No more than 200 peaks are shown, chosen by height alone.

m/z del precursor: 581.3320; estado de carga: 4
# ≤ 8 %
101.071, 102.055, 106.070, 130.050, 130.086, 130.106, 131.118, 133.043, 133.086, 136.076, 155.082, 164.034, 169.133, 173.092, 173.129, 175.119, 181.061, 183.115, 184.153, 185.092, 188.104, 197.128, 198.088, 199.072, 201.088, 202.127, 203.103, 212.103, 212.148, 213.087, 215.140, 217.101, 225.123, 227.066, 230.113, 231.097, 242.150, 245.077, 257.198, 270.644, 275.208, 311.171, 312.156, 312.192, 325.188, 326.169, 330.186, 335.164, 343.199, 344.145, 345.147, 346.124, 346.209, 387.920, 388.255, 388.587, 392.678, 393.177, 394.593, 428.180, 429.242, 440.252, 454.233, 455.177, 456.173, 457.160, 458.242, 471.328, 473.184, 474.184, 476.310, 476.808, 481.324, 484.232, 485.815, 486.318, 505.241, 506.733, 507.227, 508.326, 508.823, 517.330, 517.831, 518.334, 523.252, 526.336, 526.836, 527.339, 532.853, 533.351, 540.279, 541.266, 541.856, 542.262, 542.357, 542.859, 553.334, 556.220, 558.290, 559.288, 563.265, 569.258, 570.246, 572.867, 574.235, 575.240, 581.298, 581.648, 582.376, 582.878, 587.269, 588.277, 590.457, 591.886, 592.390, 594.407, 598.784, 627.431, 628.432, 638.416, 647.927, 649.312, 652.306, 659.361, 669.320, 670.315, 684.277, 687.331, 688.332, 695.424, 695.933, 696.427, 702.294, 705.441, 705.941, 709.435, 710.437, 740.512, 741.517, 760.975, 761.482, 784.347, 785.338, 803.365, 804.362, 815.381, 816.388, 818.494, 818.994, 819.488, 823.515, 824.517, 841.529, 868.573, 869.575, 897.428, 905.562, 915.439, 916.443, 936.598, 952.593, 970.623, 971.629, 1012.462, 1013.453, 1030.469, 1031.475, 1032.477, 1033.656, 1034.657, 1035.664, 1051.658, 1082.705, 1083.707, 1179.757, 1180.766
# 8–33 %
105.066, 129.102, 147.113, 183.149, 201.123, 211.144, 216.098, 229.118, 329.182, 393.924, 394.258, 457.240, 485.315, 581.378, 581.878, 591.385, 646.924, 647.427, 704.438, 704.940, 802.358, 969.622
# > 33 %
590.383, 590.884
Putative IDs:
- SQLQTEDIDIPLTQIRPVKK | 99%
Chemical formula: C102H176N28O33
Calculated monoisotopic mass: 2321.2955 Da
Precursor mass error: +1.5 ppm
Intensity explained: 80%
Cleavages seen: 17 of 19
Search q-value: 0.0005
Source protein: F-ATPase gamma subunit (Mp_5g19870, A0AAF6BK76)
Position in protein: 118-137
Species: Marchantia polymorpha
Neutral mass: 2321.299 Da
Peak labels: 147.113 = y1, 275.208 = y2, 471.328 = y4, 627.431 = y5, 740.512 = y6, 868.573 = y7, 969.622 = y8, 485.315 = y8^2, 1082.705 = y9, 541.856 = y9^2, 1179.757 = y10, 590.383 = y10^2, 393.924 = y10^3, 646.924 = y11^2, 704.438 = y12^2, 760.975 = y13^2, 818.494 = y14^2, 216.098 = b2, 329.182 = b3, 457.240 = b4, 558.290 = b5, 687.331 = b6, 802.358 = b7, 915.439 = b8, 1030.469 = b9, 129.102 = y1-H2O, 130.086 = y1-NH3, 257.198 = y2-H2O, 952.593 = y8-NH3, 476.310 = y8-H2O^2, 532.853 = y9-H2O^2, 638.416 = y11-NH3^2, 198.088 = b2-H2O, 199.072 = b2-NH3, 311.171 = b3-H2O, 312.156 = b3-NH3, 540.279 = b5-H2O, 541.266 = b5-NH3, 669.320 = b6-H2O, 784.347 = b7-H2O, 785.338 = b7-NH3, 897.428 = b8-H2O, 1012.462 = b9-H2O, 188.104 = a2, 429.242 = a4, 169.133 = internal-PV-CO, 183.149 = internal-IP-CO, 197.128 = internal-PV, 201.123 = internal-DI-CO, 203.103 = internal-TE-CO, 211.144 = internal-IP, 212.103 = internal-QT-H2O, 213.087 = internal-TE-H2O, 215.140 = internal-LT, 227.066 = internal-ED-H2O, 229.118 = internal-DI, 230.113 = internal-QT, 231.097 = internal-TE, 242.150 = internal-QL, 245.077 = internal-ED, 312.192 = internal-PLT, 325.188 = internal-LQT-H2O, 326.169 = internal-DIP, 343.199 = internal-LQT, 344.145 = internal-DID, 346.124 = internal-TED, 440.252 = internal-PLTQ, 474.184 = internal-QTED, 481.324 = internal-RPVK, 553.334 = internal-PLTQI, 709.435 = internal-PLTQIR, 101.071 = immonium Q, 102.055 = immonium E, 130.106 = y1-H2O+i, 184.153 = internal-IP-CO+i, 202.127 = internal-DI-CO+i, 212.148 = internal-IP+i, 217.101 = b2+i, 330.186 = b3+i, 345.147 = internal-DID+i, 394.258 = y10^3+i, 394.593 = y10^3+2i, 458.242 = b4+i, 476.808 = y8-H2O^2+i, 485.815 = y8^2+i, 486.318 = y8^2+2i, 533.351 = y9-H2O^2+i, 542.357 = y9^2+i, 542.859 = y9^2+2i, 559.288 = b5+i, 590.884 = y10^2+i, 591.385 = y10^2+2i, 591.886 = y10^2+3i, 628.432 = y5+i, 647.427 = y11^2+i, 647.927 = y11^2+2i, 688.332 = b6+i, 704.940 = y12^2+i, 705.441 = y12^2+2i, 705.941 = y12^2+3i, 710.437 = internal-PLTQIR+i, 741.517 = y6+i, 761.482 = y13^2+i, 803.365 = b7+i, 804.362 = b7+2i, 818.994 = y14^2+i, 819.488 = y14^2+2i, 869.575 = y7+i, 916.443 = b8+i, 970.623 = y8+i, 971.629 = y8+2i, 1031.475 = b9+i, 1032.477 = b9+2i, 1083.707 = y9+i, 1180.766 = y10+i

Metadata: Sample organism: Marchantia polymorpha. Digested with trypsin. The instrument in this experiment was Q Exactive; ions were fragmented by HCD.